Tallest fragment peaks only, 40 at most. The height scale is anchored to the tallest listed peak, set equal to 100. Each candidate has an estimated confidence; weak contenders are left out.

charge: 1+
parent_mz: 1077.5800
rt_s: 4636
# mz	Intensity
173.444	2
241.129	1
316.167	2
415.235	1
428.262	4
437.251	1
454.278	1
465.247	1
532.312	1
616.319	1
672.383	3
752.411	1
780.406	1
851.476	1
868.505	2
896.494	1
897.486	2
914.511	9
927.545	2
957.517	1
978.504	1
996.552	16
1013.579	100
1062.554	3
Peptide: REM(+15.99)IPFAVV
Estimated confidence: low
Ions assigned: 532.312 (y5); 896.494 (b8-CH4SO); 1013.579 (prec-CH4SO)

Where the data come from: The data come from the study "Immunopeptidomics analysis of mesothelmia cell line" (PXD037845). This sample is of Homo sapiens origin. Prep note: protease digestion skipped. MS instrument: Orbitrap Fusion.